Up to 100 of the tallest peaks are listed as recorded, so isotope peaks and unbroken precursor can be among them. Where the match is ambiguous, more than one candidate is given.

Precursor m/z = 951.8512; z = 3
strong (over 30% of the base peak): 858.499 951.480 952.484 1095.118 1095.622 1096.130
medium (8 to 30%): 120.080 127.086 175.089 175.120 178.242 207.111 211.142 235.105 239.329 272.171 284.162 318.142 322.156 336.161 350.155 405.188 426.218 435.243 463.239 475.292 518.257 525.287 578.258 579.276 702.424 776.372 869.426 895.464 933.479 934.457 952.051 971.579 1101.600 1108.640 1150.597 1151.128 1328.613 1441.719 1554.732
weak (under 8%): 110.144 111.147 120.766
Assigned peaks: 475.292 is y4+, 702.424 is y6+, 858.499 is y8+, 971.579 is y9+, 1108.640 is y10+, 1095.118 is y20++, 235.105 is b2+, 336.161 is b3+, 1151.128 is y21-NH3++, 318.142 is b3-H2O+, 518.257 is b5-H2O+, 933.479 is b17-NH3++, 207.111 is a2+, 211.142 is int. PL, 120.080 is imm F, 1095.622 is y20++ iso1, 1096.130 is y20++ iso2
Rank 1: SFTSLEPLLNSSLQDLHIGVLNIQSK (confidence 0.90)
Modifications: none | Neutral mass: 2852.532 Da | Order not shown by the fragments: S1-F2, S4-E6, P7-L16, G19-V20, L21-N22, I23-K26

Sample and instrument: The protease here was trypsin. Fragmentation | HCD.